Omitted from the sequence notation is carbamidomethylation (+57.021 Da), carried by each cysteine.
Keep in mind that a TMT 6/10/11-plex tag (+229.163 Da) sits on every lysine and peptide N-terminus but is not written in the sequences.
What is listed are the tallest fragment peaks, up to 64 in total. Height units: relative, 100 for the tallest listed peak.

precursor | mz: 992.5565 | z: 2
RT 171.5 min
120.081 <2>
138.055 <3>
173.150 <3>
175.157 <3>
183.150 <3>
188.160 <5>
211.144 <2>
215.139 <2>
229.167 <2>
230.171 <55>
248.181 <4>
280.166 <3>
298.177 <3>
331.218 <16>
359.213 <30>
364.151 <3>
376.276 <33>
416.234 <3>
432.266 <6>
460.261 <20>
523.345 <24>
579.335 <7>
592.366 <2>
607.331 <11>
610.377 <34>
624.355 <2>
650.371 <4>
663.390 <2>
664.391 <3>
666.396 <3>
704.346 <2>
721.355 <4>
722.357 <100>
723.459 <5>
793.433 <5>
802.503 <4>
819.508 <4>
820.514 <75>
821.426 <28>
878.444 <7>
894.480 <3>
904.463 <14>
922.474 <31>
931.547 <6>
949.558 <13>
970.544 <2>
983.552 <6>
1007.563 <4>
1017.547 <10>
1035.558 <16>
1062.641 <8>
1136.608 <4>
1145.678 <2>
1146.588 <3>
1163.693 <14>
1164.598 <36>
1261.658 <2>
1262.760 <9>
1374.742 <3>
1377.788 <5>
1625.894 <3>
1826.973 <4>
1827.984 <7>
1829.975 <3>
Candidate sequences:
#1 ETFDVTLEPLSFK, 99%
PTMs: only the fixed ones; Elemental formula: C87[13C]8H148N16[15N]2O27; Monoisotopic mass: 1983.0970 Da; Explained intensity: 91%; Backbone bonds with an ion: 12 of 12; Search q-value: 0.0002; Source protein: Coagulation factor XIII A chain (F13A1, P00488)
Explained peaks: 722.36 = b4; 820.51 = y5; 230.17 = tag ion; 1164.60 = b8; 610.38 = y3; 376.28 = y1; 922.47 = b6; 359.21 = b1; 821.43 = b5; 523.35 = y2; 460.26 = b2; 331.22 = a1; 1035.56 = b7; 904.46 = b6-18; 1163.69 = y8; 949.56 = y6; 607.33 = b3; 1017.55 = b7-18; 1262.76 = y9; 1062.64 = y7; 579.34 = a3; 931.55 = y6-18; 983.55 = precursor-18^2; 432.27 = a2; 723.46 = y4; 1377.79 = y10; 793.43 = a5; 1136.61 = a8; 1007.56 = a7; 802.50 = y5-18; 364.15 = TFD internal; 183.15 = PL-28 internal; 298.18 = PLS internal; 1625.89 = y12; 894.48 = a6; 1146.59 = b8-18; 280.17 = PLS-18 internal; 1374.74 = b10; 592.37 = y3-18; 120.08 = Imm-F; 1261.66 = b9; 1145.68 = y8-18; 215.14 = TL internal; 704.35 = b4-18; 211.14 = PL internal

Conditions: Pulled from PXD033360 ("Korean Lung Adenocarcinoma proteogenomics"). Sample origin: Homo sapiens. Sample conditions: material: lung tissue; clinical group: never-smoker lung adenocarcinoma without EGFR or ALK alteration; extract: tryptic peptides, high-pH reversed-phase fraction, global proteome; fraction: 19. Proteolysis was carried out with trypsin. MS2 spectra: HCD, acquired on Q Exactive.